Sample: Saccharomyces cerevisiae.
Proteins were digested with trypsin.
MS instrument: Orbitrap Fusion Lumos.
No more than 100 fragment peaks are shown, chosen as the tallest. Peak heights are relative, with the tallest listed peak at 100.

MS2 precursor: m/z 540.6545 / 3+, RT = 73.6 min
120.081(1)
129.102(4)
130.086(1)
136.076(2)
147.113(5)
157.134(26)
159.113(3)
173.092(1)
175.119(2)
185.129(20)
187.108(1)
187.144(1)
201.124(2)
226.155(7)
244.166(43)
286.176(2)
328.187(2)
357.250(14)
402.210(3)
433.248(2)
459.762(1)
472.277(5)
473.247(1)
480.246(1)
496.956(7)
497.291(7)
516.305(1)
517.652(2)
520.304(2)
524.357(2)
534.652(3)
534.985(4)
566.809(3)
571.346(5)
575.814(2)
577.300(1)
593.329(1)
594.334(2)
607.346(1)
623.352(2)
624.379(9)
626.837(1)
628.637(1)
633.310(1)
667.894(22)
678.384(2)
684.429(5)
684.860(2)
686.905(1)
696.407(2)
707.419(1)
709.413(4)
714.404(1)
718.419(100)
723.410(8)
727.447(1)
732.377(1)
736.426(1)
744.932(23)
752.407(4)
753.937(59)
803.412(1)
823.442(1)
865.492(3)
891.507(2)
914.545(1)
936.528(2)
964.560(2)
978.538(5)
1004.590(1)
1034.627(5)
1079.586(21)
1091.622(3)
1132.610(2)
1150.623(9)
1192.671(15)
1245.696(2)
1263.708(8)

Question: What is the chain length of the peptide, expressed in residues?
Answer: 16 residues long.

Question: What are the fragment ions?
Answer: 147.113 is y(1) +K, 244.166 is y(2) +P, 357.250 is y(3) +L, 472.277 is y(4) +D, 571.346 is y(5) +V, 684.429 is y(6) +L, 1034.627 is y(10), 624.379 is y(12)++ +GR, 667.894 is y(13)++ +S, 718.419 is y(14)++ +T, 753.937 is y(15)++ +A, 185.129 is b(2) +IA, 286.176 is b(3) +T, 936.528 is b(10), 1263.708 is b(13) +LVD, 129.102 is y(1)-H2O, 130.086 is y(1)-NH3, 226.155 is y(2)-H2O, 709.413 is y(14)-H2O++, 744.932 is y(15)-H2O++, 459.762 is b(10)-H2O++, 516.305 is b(11)-H2O++, 1245.696 is b(13)-H2O, 623.352 is b(13)-H2O++, 157.134 is a(2), 534.652 is prec-H2O+++, 173.092 is internal AT, 328.187 is internal LVD, 402.210 is internal TSGR, 534.985 is prec-H2O+++ isotope

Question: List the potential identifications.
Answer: IATSGRPGPVLVDLPK
Est. probability: 99%